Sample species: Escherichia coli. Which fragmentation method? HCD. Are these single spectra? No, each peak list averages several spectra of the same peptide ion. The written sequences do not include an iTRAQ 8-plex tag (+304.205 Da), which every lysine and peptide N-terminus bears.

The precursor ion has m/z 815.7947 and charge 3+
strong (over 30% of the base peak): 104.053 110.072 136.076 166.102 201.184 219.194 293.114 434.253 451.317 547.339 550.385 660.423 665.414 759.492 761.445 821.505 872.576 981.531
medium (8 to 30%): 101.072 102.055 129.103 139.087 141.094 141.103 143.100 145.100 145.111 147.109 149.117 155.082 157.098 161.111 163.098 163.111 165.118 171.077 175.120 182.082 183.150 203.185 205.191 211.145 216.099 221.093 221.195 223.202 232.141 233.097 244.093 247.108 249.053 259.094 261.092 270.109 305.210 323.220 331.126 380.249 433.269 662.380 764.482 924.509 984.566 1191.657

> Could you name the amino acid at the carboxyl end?
K, that is, lysine.

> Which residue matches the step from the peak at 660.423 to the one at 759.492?
They sit 99.069 apart, and that matches valine (V) (residue mass 99.068).

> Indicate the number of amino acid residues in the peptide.
Peptide length = 17 residues.

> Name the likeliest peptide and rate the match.
1. EILVISQDTSAYGVDVK (very strong)

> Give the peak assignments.
101.072: imm. Q, 102.055: imm. E, 136.076: imm. Y, 305.210: intact tag, 331.126: internal SQD, 434.253: b1, 451.317: y1, 547.339: b2, 550.385: y2, 660.423: b3, 665.414: y3, 759.492: b4, 764.482: y4, 821.505: y5, 872.576: b5, 984.566: y6

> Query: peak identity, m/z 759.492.
m/z 759.492 represents b4, namely the first 4 residues (EILV), charge 1+.

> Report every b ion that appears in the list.
b1, b2, b3, b4 and b5.

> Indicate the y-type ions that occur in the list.
y1, y2, y3, y4, y5 and y6.